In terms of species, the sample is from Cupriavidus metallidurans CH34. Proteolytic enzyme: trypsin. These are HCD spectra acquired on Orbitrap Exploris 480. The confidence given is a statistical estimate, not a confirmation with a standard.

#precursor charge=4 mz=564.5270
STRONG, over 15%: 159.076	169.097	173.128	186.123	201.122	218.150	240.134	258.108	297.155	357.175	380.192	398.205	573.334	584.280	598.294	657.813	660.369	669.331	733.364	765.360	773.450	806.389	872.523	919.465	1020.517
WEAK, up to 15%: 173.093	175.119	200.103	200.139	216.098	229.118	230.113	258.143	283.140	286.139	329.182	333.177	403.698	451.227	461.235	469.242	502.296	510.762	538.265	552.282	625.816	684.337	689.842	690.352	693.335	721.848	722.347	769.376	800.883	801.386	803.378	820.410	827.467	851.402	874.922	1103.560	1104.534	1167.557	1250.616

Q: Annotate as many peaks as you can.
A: b2 159.076; int PA 169.097; int TA 173.093; y5 3+ 200.103; y2-H2O 200.139; y2-NH3 201.122; int ASG 216.098; y2 218.150; int QT 230.113; b3-H2O 240.134; b3 258.143; int PAQ 297.155; y3 333.177; int PAQT 398.205; y7 2+ 403.698; y4 461.235; int PAQTA 469.242; y9 2+ 510.762; y10-CH4SO 2+ 552.282; y10 2+ 584.280; y5 598.294; y11-CH4SO 2+ 625.816; y11 2+ 657.813; y6 669.331; y12-H2O 2+ 684.337; y13-CH4SO 2+ 689.842; y12 2+ 693.335; y13 2+ 721.848; y13 2+ 13C 722.347; y21 3+ 733.364; y14 2+ 765.360; y15 2+ 800.883; y15 2+ 13C 801.386; y7 806.389; y16 2+ 851.402; y8 919.465; y9 1020.517; y10-CH4SO 1103.560; y10 1167.557

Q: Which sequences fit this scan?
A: GTVPAQTASGAFM(+15.99)TLHAHQDAK [98%]
Likely co-fragmented peptide: AGEVISAEVVR, 2+, precursor 565.31. Ions: y1 175.119; b3 258.108; b4 357.175; y4 502.296; y5 573.334; y6 660.369; y7 773.450; y8 872.523